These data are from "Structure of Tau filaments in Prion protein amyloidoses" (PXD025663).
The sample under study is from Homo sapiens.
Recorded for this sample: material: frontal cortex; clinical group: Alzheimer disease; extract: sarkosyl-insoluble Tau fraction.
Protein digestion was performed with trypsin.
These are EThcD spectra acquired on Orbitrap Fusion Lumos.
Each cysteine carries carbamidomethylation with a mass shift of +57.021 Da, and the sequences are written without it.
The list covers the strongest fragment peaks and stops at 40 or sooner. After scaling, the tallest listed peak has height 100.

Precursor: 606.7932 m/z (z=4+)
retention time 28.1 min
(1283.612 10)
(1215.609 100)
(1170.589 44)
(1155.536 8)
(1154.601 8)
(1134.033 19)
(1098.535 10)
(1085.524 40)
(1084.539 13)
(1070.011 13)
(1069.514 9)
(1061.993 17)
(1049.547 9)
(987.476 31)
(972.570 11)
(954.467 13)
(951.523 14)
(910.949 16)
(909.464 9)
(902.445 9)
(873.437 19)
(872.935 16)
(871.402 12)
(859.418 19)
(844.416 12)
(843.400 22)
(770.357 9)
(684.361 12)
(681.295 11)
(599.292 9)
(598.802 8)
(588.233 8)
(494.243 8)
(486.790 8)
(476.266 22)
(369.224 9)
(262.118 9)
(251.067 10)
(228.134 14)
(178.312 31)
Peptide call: VWFPHELDGQGARPHYTEER
Posterior probability: 99%
Modified residues: none | Monoisotopic mass: 2423.1407 Da | Error: +1.2 ppm | Species: Homo sapiens | Measured neutral mass: 2423.144 Da | Stretches of unproven order: F3-H5, E6-L7, D8-G9, Q10-G11, A12-H15, T17-E18
Peak identities:
m/z 599.292: y(10)-18^2+
m/z 681.295: z(5)
m/z 684.361: c(5)
m/z 770.357: z(19)^3+
m/z 871.402: z(15)^2+
m/z 872.935: c(15)^2+
m/z 873.437: c(15)^2+ iso1
m/z 909.464: b(7)
m/z 954.467: c(16)^2+
m/z 987.476: b(17)-18^2+
m/z 1061.993: z(18)^2+
m/z 1069.514: c(18)^2+
m/z 1070.011: y(18)^2+
m/z 1098.535: c(9)
m/z 1134.033: c(19)^2+
m/z 1283.612: c(11)